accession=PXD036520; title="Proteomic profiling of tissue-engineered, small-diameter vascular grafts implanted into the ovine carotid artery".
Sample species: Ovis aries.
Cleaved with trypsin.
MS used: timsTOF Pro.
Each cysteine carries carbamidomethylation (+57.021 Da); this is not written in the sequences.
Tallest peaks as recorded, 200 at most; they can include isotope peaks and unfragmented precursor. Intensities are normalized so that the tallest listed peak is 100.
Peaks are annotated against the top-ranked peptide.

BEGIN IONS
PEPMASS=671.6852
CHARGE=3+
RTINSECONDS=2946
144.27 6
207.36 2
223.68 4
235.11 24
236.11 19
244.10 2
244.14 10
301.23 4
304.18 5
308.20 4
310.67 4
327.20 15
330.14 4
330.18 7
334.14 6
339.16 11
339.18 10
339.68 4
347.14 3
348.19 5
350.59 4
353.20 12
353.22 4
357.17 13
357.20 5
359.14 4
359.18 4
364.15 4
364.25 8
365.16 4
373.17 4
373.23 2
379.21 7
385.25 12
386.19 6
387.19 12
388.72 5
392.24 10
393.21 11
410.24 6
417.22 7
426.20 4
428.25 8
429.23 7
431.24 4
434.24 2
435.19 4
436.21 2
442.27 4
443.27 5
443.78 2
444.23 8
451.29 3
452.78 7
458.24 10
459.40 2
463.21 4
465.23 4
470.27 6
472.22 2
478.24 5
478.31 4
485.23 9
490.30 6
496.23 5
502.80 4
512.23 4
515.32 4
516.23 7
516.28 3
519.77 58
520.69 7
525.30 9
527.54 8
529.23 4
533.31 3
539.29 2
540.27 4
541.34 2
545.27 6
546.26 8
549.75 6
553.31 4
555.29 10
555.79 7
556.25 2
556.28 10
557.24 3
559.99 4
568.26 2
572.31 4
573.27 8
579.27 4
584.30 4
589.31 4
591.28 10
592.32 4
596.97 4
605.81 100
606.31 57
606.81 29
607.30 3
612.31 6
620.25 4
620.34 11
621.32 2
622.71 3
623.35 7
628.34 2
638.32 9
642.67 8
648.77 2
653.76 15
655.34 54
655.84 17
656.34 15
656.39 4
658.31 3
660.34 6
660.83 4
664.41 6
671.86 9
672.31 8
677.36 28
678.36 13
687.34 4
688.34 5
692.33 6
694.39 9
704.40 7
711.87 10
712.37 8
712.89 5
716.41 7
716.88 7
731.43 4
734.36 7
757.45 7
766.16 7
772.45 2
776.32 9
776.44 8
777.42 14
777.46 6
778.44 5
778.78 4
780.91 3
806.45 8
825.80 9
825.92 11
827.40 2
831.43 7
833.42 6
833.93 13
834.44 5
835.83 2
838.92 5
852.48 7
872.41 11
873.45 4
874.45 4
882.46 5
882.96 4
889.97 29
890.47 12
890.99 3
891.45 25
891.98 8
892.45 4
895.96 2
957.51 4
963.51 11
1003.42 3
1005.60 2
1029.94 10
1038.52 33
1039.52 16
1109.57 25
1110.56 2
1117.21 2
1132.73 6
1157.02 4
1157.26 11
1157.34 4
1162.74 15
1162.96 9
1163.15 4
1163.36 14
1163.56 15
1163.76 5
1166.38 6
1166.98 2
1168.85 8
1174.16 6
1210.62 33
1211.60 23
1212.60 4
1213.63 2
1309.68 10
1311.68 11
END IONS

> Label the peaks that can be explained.
533.31,y4+
620.34,y5+
310.67,y5++
677.36,y6+
339.18,y6++
388.72,y7++
891.45,y8+
1038.52,y9+
519.77,y9++
1109.57,y10+
555.29,y10++
1210.62,y11+
605.81,y11++
1309.68,y12+
655.34,y12++
711.87,y13++
833.42,y15++
889.97,y16++
963.51,y17++
642.67,y17+++
235.11,b2+
348.19,b3+
591.28,b5+
516.28,y4-NH3+
660.34,y6-NH3+
873.45,y8-H2O+
330.18,b3-H2O+
573.27,b5-H2O+
687.34,b6-NH3+
957.51,b9-H2O+
327.20,internal-NLV
334.14,internal-AFD
357.17,internal-LEN
373.17,internal-VGSE
428.25,internal-NLVT
339.68,y6++ M+1
555.79,y10++ M+1
606.31,y11++ M+1
606.81,y11++ M+2
655.84,y12++ M+1
656.34,y12++ M+2
678.36,y6+ M+1
712.37,y13++ M+1
874.45,y8-H2O+ M+1
890.47,y16++ M+1
892.45,y8+ M+1
1039.52,y9+ M+1

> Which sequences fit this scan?
SFLENLVTAFDVGSEKTR (confidence 99%)